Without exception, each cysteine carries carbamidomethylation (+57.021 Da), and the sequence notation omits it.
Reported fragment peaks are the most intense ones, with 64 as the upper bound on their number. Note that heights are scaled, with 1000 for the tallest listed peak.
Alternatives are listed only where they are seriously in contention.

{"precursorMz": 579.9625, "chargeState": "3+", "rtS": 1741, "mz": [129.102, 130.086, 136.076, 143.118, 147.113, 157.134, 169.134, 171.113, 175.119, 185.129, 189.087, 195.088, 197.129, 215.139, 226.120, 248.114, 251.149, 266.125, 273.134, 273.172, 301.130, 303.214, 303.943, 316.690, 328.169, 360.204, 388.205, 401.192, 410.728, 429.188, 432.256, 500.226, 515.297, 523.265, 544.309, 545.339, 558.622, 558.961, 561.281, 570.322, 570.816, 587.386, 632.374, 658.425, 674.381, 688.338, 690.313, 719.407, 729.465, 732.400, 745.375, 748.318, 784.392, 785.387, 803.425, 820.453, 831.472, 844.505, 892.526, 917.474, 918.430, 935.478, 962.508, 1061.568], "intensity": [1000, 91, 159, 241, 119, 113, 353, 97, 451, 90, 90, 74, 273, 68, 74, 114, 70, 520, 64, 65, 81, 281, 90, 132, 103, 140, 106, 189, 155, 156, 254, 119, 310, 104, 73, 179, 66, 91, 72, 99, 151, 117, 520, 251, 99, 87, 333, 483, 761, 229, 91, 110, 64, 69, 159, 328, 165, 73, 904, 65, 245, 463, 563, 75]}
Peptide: GLKDM(ox)ELDTSSIEKR - 0.99
PTMs: oxidation on M5; Calculated mass: 1736.8615 Da; Protein match: Ryanodine receptor 1 (Ryr1, E9PZQ0); Protein's organism: Mus musculus; Observed mass: 1736.866 Da; Order not shown by the fragments: G1-L2, K3-M5
Interpreted peaks: 143.118: a2 | 171.113: b2 | 175.119: y1 | 273.172: y4^2 | 303.214: y2 | 316.690: y5^2 | 360.204: y6^2 | 410.728: y7^2 | 432.256: y3 | 545.339: y4 | 561.281: b5 | 632.374: y5 | 690.313: b6 | 719.407: y6 | 784.392: y13^2 | 785.387: b7-H2O | 803.425: y7-NH3 | 820.453: y7 | 917.474: y8-H2O | 918.430: b8 | 935.478: y8

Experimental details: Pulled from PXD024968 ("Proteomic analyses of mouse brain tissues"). Taxon: Mus musculus. The protease used was trypsin. For these measurements the instrument was Q Exactive HF and fragmentation was done by HCD.